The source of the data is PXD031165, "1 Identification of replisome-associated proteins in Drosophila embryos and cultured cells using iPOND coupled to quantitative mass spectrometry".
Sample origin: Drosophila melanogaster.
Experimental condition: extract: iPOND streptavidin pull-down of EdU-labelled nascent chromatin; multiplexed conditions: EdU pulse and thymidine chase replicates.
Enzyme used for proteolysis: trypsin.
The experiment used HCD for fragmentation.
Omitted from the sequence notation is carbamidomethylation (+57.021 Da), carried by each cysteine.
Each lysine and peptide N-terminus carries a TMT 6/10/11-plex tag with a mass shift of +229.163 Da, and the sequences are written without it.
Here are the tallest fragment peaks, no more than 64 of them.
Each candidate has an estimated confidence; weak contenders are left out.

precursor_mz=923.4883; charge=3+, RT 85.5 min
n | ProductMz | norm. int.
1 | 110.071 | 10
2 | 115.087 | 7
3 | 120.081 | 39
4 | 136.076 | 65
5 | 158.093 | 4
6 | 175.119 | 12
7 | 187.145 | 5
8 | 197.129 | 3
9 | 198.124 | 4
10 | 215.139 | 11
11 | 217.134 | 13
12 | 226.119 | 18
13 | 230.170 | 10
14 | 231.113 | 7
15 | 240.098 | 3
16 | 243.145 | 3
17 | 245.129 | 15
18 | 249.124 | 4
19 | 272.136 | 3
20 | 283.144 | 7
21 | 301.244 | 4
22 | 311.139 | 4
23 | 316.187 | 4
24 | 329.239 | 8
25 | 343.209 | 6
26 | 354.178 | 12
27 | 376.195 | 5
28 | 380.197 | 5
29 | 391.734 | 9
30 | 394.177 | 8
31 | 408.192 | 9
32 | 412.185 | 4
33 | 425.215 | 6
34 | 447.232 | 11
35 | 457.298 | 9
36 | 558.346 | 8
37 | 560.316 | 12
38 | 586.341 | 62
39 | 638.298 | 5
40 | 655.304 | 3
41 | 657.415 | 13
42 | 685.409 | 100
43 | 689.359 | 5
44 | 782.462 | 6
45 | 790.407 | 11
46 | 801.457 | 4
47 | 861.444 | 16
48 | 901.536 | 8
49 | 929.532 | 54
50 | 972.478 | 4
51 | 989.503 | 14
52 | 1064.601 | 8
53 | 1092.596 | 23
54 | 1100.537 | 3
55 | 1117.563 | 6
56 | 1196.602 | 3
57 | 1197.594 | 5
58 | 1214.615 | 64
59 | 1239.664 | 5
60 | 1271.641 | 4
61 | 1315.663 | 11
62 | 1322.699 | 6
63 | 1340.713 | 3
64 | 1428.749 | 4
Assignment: VQEVPFYFTLTPQQATEIASNR (confident, 99%)
Theoretical neutral mass: 2767.4384 Da; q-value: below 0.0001
Identified fragments: 120.08 immonium F, 136.08 immonium Y, 158.09 y1-NH3, 175.12 y1, 187.15 internal TL-CO, 197.13 internal VP, 198.12 internal PQ-CO, 215.14 internal TL, 217.13 internal PF-CO, 226.12 internal PQ, 230.17 intact tag, 231.11 internal FT-H2O, 245.13 internal PF, 249.12 internal FT, 272.14 y2-NH3, 283.14 internal FY-CO, 301.24 a1, 311.14 internal FY, 316.19 internal TLT, 329.24 b1, 354.18 internal PQQ, 376.20 y3, 394.18 internal YFT-H2O, 408.19 internal PFY, 412.19 internal YFT, 425.22 internal PQQA, 447.23 y4, 457.30 b2, 558.35 a3, 560.32 y5, 586.34 b3, 655.30 internal PQQATE, 657.42 a4, 685.41 b4, 689.36 y6, 782.46 b5, 790.41 y7, 861.44 y8, 901.54 a6, 929.53 b6, 972.48 y9-NH3, 989.50 y9, 1064.60 a7, 1092.60 b7, 1100.54 y10-NH3, 1117.56 y10, 1196.60 y11-H2O, 1197.59 y11-NH3, 1214.62 y11, 1239.66 b8, 1315.66 y12, 1322.70 b9-H2O, 1340.71 b9, 1428.75 y13